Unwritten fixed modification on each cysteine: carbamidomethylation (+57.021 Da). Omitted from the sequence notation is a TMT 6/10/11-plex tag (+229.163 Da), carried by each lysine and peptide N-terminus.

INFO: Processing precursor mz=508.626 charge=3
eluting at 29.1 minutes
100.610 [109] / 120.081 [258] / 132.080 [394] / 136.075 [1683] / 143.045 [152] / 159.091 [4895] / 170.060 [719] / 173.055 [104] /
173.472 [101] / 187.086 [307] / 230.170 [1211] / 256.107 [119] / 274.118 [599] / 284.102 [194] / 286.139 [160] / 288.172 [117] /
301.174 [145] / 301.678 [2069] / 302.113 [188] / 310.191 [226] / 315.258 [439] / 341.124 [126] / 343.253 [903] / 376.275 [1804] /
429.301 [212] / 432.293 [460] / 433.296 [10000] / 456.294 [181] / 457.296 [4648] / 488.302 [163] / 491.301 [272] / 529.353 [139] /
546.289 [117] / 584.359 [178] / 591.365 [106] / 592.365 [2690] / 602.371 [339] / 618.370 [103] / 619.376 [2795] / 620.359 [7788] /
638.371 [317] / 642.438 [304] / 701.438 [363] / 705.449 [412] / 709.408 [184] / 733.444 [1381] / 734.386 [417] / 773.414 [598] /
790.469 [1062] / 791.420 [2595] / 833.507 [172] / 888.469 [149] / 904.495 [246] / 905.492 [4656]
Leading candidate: INYLGDWGK (confident)
Modified residues: only the fixed ones
Chemical formula: C66[13C]8H112N14[15N]2O18
Calculated mass: 1522.8550 Da
Bonds covered: 8 of 8
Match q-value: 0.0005
Protein: arginine--tRNA ligase (CTHT_0039930, G0S8Q1)
Residues: 201-209
Species: Chaetomium thermophilum
Measured neutral mass: 1522.856 Da
Peak assignments:
376.275	y1
433.296	y2
619.376	y3
310.191	y3++
791.420	y5
343.253	b1
457.296	b2
620.359	b3
733.444	b4
790.469	b5
905.492	b6
301.678	y3-NH3++
773.414	y5-H2O
888.469	b6-NH3
315.258	a1
429.301	a2
592.365	a3
705.449	a4
173.055	internal-GD
274.118	internal-DW-CO
286.139	internal-LGD
302.113	internal-DW
136.075	Imm-Y
159.091	Imm-W
230.170	intact tag

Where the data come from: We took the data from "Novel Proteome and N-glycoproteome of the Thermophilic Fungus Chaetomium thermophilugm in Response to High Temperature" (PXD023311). The material is from Thermochaetoides thermophila. Sample conditions: strain: CGMCC 3.17990; material: mycelium; medium: CCM medium; time: 3 days growth; temperature: 30, 50 and 55 °C mixed in one TMT set; fraction: 17. Proteolysis was carried out with trypsin. Instrument and fragmentation method: Q Exactive Plus, HCD.